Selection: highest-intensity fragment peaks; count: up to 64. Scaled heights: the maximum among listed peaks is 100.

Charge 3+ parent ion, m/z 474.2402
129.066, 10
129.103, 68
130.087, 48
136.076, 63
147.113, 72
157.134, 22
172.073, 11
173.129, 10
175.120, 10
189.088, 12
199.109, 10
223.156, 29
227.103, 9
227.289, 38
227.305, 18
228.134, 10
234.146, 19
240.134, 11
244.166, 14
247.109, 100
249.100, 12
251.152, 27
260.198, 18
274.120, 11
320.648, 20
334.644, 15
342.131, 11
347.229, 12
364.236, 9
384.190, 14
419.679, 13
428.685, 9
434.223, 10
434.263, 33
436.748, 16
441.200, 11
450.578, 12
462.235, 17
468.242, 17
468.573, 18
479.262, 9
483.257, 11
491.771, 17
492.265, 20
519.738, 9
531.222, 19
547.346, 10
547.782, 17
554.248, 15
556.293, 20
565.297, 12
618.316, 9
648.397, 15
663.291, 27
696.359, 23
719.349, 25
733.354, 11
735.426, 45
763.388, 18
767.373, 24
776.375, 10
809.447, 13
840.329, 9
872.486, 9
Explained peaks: y1 at 147.113; y2 at 260.198; y3 at 347.229; y4 at 434.263; y5 at 547.346; y6 at 648.397; y7 at 735.426; y8 at 872.486; y8++ at 436.748; y10++ at 565.297; y1-H2O at 129.103; y1-NH3 at 130.087; y9-H2O++ at 491.771; y9-NH3++ at 492.265; y10-H2O++ at 556.293; b2-H2O at 274.120; b4-H2O at 531.222; b5-H2O++ at 334.644; b7-H2O++ at 428.685; parent-H2O+++ at 468.242; Imm-Y at 136.076; parent-H2O+++ iso1 at 468.573
Sequences that fit:
1. QYEQHSTLSSLK, 99%
Modifications: none; Chemical formula: C61H97N17O22; Mass error: -0.4 ppm; Explained intensity: 44%; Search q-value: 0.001

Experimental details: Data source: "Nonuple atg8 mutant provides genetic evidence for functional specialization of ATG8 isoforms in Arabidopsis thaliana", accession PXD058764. The sample under study is from Arabidopsis thaliana. Sample details: strain: Col-0; material: seedlings, 7-day-old; extract: streptavidin pull-down of biotinylated proteins, on-bead trypsin digest. The peptides result from digestion with trypsin. Fragment spectra were generated by HCD and measured on Orbitrap Exploris 480.